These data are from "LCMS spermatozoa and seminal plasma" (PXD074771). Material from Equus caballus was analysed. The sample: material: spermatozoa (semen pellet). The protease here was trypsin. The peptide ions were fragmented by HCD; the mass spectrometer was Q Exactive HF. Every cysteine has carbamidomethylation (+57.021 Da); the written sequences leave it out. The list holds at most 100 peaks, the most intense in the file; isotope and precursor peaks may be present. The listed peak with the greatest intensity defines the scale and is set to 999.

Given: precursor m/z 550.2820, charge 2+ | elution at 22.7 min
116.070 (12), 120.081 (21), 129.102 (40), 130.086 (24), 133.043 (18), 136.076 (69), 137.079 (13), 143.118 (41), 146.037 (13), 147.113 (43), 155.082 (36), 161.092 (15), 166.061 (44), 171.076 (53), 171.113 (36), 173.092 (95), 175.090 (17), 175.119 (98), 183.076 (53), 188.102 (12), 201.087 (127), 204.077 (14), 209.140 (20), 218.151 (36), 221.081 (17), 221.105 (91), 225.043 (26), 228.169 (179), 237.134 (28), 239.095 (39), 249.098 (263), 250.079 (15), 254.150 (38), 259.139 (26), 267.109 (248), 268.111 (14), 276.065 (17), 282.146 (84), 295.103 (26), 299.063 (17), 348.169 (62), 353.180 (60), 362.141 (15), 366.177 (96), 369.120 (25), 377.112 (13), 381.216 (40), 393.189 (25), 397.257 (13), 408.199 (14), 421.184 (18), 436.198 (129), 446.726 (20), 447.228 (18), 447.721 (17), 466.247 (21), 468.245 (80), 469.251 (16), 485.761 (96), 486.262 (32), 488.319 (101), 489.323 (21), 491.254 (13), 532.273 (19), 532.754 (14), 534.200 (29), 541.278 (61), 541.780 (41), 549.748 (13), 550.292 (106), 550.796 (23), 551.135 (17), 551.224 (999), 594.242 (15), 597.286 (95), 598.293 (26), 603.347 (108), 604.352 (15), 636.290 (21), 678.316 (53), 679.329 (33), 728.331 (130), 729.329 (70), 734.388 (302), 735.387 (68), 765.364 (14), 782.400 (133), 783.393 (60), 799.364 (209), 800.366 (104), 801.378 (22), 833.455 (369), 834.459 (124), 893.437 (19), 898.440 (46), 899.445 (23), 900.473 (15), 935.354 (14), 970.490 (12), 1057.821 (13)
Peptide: EHVMDTLVR (99%)
Modifications: none
Molecular formula: C46H78N14O15S
Share of listed intensity explained: 33%
Cleavages seen: 6 of 8
Source protein: Deoxyribonuclease-1-like 1 (DNASE1L1, F6QK77)
Location: 37-45
Precursor neutral mass: 1098.549 Da
Residues whose order the peaks leave open: T6-V8
What each peak is: y1 at 175.119, y4 at 488.319, y5 at 603.347, y6 at 734.388, y7 at 833.455, y8^2+ at 485.761, b2 at 267.109, b3 at 366.177, b2-18 at 249.098, b3-18 at 348.169, precursor-18^2+ at 541.278, b2 iso1 at 268.111, y8^2+ iso1 at 486.262, y4 iso1 at 489.323, precursor-18^2+ iso1 at 541.780, y5 iso1 at 604.352, y6 iso1 at 735.387, y7 iso1 at 834.459
Likely interfering peptide: EAVAMESYAK, 2+, precursor 549.76. Ions: y1 at 147.113, b2 at 201.087, y2 at 218.151, y3 at 381.216, y4 at 468.245, y5 at 597.286, y6 at 728.331, y7 at 799.364, y8 at 898.440